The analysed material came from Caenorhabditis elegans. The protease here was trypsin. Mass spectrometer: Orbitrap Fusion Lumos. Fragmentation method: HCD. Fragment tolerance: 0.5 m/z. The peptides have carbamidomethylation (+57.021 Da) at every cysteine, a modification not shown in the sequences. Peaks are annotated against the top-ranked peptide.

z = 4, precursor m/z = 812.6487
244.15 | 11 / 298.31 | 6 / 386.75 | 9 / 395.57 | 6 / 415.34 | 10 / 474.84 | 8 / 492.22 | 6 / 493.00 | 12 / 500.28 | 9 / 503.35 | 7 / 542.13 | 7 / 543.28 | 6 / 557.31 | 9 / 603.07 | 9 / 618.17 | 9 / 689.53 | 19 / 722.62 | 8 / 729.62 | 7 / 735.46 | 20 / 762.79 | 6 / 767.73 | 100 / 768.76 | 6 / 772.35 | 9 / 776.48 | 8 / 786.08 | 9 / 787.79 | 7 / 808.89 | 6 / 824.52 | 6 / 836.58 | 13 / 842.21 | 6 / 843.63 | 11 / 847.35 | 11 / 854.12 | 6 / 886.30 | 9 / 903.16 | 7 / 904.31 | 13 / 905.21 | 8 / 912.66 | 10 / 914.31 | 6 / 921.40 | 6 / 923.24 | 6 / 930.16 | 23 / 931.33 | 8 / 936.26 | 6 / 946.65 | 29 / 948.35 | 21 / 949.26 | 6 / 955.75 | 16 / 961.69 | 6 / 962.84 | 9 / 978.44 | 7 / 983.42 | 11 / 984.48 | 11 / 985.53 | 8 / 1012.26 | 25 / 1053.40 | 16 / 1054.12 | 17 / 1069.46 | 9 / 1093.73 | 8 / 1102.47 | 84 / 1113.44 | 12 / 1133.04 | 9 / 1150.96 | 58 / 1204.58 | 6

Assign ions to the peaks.
y4 = 503.35 | y5 +D = 618.17 | y6 +A = 689.53 | y7 +F = 836.58 | y8 +F = 983.42 | y14²⁺ = 842.21 | y16²⁺ +NL = 955.75 | y19²⁺ +PPV = 1102.47 | y20²⁺ +P = 1150.96 | y20³⁺ = 767.73 | y26³⁺ = 984.48 | b2 +HC = 298.31 | b4 +ED = 542.13 | b7 +FTG = 847.35 | b8 +T = 948.35 | b8²⁺ = 474.84 | b18²⁺ = 1012.26 | b20²⁺ +EL = 1133.04 | b6-H2O = 772.35 | b8 13C = 949.26

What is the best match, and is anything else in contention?
HCEDFTGTPPPVNLLTENELFFADTVRK, 99%

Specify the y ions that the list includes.
y4, y5, y6, y7, y8, y14, y16, y19, y20 and y26.